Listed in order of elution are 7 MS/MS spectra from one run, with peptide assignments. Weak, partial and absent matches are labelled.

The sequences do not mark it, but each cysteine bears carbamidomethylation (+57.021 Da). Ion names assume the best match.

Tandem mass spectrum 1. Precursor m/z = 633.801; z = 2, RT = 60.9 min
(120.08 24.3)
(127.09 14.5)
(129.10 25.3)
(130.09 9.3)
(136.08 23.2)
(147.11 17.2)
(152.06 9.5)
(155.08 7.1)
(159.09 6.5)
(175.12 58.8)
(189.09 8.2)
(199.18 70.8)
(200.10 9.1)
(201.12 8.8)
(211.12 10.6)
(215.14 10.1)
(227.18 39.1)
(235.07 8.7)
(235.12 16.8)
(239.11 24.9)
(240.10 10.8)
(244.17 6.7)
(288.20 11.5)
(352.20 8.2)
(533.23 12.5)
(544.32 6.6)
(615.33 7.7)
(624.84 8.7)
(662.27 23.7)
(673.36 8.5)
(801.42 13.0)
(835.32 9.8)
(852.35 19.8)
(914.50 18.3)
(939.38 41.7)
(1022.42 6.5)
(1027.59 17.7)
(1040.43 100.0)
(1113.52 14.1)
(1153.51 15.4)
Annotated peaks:
- 175.12: y1 +R
- 533.23: y4 +END
- 662.27: y5 +E
- 852.35: y6 +W[Trp->Kynurenin]
- 939.38: y7 +S
- 1040.43: y8 +T
- 1153.51: y9 +L
- 227.18: b2 +IL
- 835.32: y6-NH3
- 1022.42: y8-H2O
- 199.18: a2
- 189.09: TS internal
- 215.14: LT internal
- 159.09: W immonium
Peptide call: ILTSW[Trp->Kynurenin]EENDR (90%)

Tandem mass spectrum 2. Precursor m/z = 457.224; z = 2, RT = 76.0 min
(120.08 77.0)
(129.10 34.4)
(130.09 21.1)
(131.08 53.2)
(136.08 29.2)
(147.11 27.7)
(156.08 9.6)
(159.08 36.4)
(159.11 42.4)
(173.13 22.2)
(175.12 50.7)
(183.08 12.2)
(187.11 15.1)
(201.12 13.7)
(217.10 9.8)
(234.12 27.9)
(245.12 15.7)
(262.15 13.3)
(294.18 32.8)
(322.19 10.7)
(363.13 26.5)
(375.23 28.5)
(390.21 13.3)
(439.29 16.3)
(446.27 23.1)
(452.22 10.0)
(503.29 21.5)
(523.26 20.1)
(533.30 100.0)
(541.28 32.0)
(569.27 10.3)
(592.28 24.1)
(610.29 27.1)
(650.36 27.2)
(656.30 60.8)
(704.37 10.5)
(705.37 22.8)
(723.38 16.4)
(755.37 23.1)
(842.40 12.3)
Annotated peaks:
- 147.11: y1 +K
- 294.18: y2 +F
- 541.28: y4 +GW[Trp->Kynurenin]
- 656.30: y5 +D
- 755.37: y6 +V
- 842.40: y7 +S
- 159.08: b2 +AS
- 129.10: y1-H2O
- 130.09: y1-NH3
- 523.26: y4-H2O
- 131.08: a2
- 363.13: DGW[Trp->Kynurenin] internal
- 120.08: F immonium
Peptide call: ASVDGW[Trp->Kynurenin]FK (90%)

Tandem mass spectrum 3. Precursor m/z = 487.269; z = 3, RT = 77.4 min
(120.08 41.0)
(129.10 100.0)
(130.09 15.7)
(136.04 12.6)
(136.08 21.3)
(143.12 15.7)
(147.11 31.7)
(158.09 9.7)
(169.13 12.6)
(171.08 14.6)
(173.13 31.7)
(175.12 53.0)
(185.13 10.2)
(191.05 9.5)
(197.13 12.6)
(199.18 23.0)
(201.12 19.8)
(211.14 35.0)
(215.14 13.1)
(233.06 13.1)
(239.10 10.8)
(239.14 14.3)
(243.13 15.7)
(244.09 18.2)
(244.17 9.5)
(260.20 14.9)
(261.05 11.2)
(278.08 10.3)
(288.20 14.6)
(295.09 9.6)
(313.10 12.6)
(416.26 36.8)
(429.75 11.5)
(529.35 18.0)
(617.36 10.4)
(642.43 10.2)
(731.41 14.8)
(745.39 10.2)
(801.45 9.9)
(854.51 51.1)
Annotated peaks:
- 175.12: y1 +R
- 288.20: y2 +L
- 416.26: y3 +Q
- 529.35: y4 +I
- 642.43: y5 +L
- 854.51: y7 +PD
- 278.08: b2 +M[Dioxidation]N
- 158.09: y1-NH3
- 261.05: b2-NH3
- 136.04: a1
Peptide call: M[Dioxidation]NSIKPDLIQLR (90%)

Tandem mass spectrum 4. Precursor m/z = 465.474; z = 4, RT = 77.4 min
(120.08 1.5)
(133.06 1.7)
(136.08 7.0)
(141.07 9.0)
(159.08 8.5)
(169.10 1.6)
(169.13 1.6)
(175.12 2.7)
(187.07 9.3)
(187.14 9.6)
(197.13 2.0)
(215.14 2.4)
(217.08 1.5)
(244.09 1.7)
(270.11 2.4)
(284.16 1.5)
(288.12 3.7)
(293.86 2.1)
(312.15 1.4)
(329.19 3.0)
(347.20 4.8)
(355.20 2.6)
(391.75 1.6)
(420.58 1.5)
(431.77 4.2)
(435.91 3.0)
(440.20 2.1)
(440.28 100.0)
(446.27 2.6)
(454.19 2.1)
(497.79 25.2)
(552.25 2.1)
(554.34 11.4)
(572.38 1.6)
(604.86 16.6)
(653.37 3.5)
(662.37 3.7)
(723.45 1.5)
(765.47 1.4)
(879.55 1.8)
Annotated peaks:
- 175.12: y1 +R
- 347.20: y3 +AT
- 446.27: y4 +V
- 454.19: b8++
- 329.19: y3-H2O
- 552.25: b10-H2O++
- 120.08: F immonium
- 136.08: Y immonium
Peptide call: PDHDHTGFLTEYVATR (80%)

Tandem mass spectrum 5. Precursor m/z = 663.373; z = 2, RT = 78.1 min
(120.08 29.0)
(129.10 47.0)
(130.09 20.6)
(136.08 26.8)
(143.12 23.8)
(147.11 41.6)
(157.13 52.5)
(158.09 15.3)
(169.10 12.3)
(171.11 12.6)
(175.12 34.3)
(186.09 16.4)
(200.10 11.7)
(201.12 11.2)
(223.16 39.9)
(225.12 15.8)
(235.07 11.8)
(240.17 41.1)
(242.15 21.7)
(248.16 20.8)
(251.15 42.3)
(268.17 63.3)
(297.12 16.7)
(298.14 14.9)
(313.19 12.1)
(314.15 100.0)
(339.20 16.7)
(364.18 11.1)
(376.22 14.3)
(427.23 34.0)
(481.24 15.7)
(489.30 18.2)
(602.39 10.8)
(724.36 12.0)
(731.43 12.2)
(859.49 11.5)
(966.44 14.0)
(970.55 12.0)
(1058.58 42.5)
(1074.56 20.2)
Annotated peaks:
- 147.11: y1 +K
- 248.16: y2 +T
- 376.22: y3 +Q
- 489.30: y4 +L
- 602.39: y5 +L
- 731.43: y6 +E
- 859.49: y7 +Q
- 1058.58: y9 +AQ
- 268.17: b2 +[Delta:H(2)C(2)]-LQ
- 339.20: b3 +A
- 724.36: b6 +QQE
- 129.10: y1-H2O
- 130.09: y1-NH3
- 240.17: a2
Peptide call: [Delta:H(2)C(2)]-LQAQQELLQTK (90%)

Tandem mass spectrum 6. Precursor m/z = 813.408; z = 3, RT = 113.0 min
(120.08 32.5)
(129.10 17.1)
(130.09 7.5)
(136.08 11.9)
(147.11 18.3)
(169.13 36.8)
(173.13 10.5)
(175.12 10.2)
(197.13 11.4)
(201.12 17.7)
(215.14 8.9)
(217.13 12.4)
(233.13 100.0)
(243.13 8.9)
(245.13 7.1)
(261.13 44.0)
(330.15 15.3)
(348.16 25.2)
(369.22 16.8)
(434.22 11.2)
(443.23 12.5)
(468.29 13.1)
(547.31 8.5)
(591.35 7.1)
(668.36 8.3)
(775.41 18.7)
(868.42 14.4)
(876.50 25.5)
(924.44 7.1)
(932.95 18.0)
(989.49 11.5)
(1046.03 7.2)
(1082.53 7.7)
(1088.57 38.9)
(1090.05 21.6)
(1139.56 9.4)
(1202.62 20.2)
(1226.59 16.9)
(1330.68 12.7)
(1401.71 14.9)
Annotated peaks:
- 147.11: y1 +K
- 591.35: y5
- 876.50: y7 +ER
- 1088.57: y9 +PD
- 1202.62: y10 +N
- 1330.68: y11 +Q
- 1401.71: y12 +A
- 868.42: y15++ +SGW[Trp->Kynurenin]
- 932.95: y16++ +E
- 989.49: y17++ +I
- 1046.03: y18++ +L
- 261.13: b2 +M[Oxidation]I
- 348.16: b3 +S
- 924.44: b16++
- 129.10: y1-H2O
- 130.09: y1-NH3
- 197.13: b2-CH4SO
- 330.15: b3-H2O
- 443.23: b4-H2O
- 233.13: a2
- 173.13: IS-CO internal
- 201.12: IS internal
- 215.14: IE-CO internal
- 243.13: IE internal
- 120.08: F immonium
Peptide call: M[Oxidation]ISLIESGW[Trp->Kynurenin]AQNPDERPSFLK (85%)

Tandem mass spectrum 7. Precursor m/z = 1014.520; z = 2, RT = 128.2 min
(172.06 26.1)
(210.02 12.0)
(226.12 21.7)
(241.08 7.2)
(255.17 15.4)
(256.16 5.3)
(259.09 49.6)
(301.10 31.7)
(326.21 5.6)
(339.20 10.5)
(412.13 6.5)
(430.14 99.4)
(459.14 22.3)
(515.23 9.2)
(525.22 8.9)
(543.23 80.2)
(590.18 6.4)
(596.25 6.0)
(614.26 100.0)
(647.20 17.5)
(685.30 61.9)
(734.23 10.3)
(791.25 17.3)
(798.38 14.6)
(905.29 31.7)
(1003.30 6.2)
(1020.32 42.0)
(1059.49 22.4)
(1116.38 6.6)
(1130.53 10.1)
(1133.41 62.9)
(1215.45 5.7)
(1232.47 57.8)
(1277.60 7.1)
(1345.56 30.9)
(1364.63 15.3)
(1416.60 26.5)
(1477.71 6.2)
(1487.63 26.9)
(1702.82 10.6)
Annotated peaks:
- 1059.49: y9
- 1130.53: y10 +A
- 1277.60: y11 +F
- 1364.63: y12 +S
- 1477.71: y13 +I
- 1702.82: y15 +PQ
- 255.17: b2 +[Acetyl]-VL
- 326.21: b3 +A
Peptide call: [Acetyl]-VLAPQISFAPEIASEEER (35%)

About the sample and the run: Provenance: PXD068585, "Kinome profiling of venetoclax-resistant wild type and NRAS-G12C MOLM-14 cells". Sample organism: Homo sapiens. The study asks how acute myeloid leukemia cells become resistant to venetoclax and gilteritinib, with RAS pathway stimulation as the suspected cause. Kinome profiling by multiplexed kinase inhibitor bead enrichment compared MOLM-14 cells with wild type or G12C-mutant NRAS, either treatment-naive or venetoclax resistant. The digestion used trypsin. The instrument in this experiment was Q Exactive HF; ions were fragmented by HCD.